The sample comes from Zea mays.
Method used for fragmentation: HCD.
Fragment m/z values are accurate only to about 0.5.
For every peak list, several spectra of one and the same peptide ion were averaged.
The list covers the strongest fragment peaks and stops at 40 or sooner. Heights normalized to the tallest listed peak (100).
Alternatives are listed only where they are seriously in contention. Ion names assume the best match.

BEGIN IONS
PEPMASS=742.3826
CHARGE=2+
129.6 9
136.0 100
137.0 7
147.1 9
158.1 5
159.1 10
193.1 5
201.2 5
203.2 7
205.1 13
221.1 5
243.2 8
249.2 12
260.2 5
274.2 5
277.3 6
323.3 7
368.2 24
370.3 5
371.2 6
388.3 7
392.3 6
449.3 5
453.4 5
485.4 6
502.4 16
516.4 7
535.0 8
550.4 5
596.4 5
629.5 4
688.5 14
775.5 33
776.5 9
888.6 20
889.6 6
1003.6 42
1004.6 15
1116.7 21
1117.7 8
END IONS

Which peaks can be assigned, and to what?
147.1 y1 +K, 260.2 y2 +L, 502.4 y4 +NQ, 688.5 y5 +W, 775.5 y6 +S, 888.6 y7 +L, 1003.6 y8 +D, 1116.7 y9 +L, 205.1 b2 +FG, 368.2 b3 +Y, 596.4 b5 +LD, 243.2 y2-NH3, 370.3 y3-H2O, 371.2 y3-NH3, 485.4 y4-NH3, 453.4 a4, 136.0 Imm-Y, 159.1 Imm-W, 776.5 y6 13C, 889.6 y7 13C, 1004.6 y8 13C, 1117.7 y9 13C

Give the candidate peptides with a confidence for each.
FGYLDLSWNQLK 99%

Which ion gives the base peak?
The peak at m/z 136.0 belongs to Imm-Y, i.e. the immonium ion of tyrosine.

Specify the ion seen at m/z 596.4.
The ion b5 gives the peak at m/z 596.4; it corresponds to the first 5 residues (FGYLD), charge 1+.

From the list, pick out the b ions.
b2, b3 and b5.

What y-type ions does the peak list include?
y1, y2, y4, y5, y6, y7, y8 and y9.